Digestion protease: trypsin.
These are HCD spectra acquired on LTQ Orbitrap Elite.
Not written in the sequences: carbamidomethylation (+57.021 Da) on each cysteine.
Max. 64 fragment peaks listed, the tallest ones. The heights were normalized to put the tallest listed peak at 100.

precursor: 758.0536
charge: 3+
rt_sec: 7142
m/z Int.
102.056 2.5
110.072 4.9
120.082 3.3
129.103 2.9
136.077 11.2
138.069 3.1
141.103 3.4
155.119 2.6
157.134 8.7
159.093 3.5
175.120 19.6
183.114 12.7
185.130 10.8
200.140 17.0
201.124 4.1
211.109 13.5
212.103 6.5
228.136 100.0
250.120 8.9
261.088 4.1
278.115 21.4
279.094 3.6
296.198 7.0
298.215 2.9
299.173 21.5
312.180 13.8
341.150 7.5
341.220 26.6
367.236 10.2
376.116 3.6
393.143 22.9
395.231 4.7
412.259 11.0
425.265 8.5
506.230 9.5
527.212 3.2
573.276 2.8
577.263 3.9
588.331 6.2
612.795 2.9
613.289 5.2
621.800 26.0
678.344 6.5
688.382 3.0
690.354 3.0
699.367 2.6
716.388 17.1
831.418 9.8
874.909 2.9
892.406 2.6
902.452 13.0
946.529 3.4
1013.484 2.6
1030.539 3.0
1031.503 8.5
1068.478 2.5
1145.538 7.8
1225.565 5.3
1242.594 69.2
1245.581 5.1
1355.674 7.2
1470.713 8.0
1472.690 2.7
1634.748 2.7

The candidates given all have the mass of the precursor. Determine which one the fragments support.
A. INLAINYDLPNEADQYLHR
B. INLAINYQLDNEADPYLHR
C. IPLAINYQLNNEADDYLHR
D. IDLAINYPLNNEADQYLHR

A. Looking at matched b and y ions, we get 18 for A, 8 for B, 5 for C and 10 for D.

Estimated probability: 0.99
Identified fragments: immonium E = 102.056 | immonium H = 110.072 | immonium Y = 136.077 | int(LA-CO) = 157.134 | y(1) = 175.120 | int(LA) = 185.130 | a(2) = 200.140 | b(2)-NH3 = 211.109 | int(PN) = 212.103 | b(2) = 228.136 | int(NY-CO) = 250.120 | int(NY) = 278.115 | int(LAI) = 298.215 | int(NLA) = 299.173 | y(2) = 312.180 | int(PNE) = 341.150 | b(3) = 341.220 | int(NYD) = 393.143 | b(4)-NH3 = 395.231 | b(4) = 412.259 | y(3) = 425.265 | int(INYD) = 506.230 | int(PNEAD) = 527.212 | y(9)(2+) = 573.276 | y(4) = 588.331 | y(10)-H2O(2+) = 612.795 | y(10)-NH3(2+) = 613.289 | y(10)(2+) = 621.800 | y(11)(2+) = 678.344 | y(5)-NH3 = 699.367 | y(5) = 716.388 | y(6) = 831.418 | y(7) = 902.452 | y(8)-H2O = 1013.484 | y(8) = 1031.503 | y(9) = 1145.538 | y(10)-NH3 = 1225.565 | y(10) = 1242.594 | y(11) = 1355.674 | y(12) = 1470.713